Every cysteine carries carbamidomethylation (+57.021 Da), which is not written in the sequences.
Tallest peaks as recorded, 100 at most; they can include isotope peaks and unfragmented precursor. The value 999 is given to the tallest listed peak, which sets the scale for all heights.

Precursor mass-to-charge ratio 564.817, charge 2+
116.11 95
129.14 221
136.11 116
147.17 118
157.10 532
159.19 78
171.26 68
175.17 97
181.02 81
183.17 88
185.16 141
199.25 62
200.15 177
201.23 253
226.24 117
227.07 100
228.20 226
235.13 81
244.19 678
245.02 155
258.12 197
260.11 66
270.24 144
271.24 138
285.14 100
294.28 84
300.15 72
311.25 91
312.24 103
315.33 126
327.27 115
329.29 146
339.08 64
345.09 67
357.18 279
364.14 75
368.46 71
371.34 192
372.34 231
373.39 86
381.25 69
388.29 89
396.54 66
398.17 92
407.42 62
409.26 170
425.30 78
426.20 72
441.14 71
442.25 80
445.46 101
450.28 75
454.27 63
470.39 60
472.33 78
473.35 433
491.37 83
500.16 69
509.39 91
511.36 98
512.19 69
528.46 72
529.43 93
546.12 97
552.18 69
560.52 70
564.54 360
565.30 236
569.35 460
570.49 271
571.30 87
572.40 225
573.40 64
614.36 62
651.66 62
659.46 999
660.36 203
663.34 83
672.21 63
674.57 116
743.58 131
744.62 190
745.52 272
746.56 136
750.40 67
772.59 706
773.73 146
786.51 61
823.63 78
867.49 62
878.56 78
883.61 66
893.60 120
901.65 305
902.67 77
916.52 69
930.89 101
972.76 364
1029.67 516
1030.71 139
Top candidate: VGAELSVTGAPK, probability 0.99
Mods: none | Calculated mass: 1127.6186 Da | Matched intensity: 47% | Backbone bonds with an ion: 11 of 11 | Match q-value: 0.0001 | Neutral mass: 1127.619 Da
Peak annotations:
* 129.14 = a2 or y1-18
* 147.17 = y1
* 157.10 = b2
* 200.15 = a3
* 226.24 = y2-18
* 228.20 = b3
* 244.19 = y2
* 315.33 = y3
* 329.29 = a4
* 357.18 = b4
* 372.34 = y4
* 470.39 = b5
* 473.35 = y5
* 572.40 = y6
* 573.40 = y6 isotope
* 659.46 = y7
* 660.36 = y7 isotope
* 772.59 = y8
* 773.73 = y8 isotope
* 786.51 = a9
* 867.49 = b10-18
* 883.61 = y9-18
* 901.65 = y9
* 902.67 = y9 isotope
* 972.76 = y10
* 1029.67 = y11
* 1030.71 = y11 isotope

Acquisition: Proteolysis: trypsin. Fragmentation: HCD. Low-resolution MS/MS; allow 0.5 m/z on fragment masses.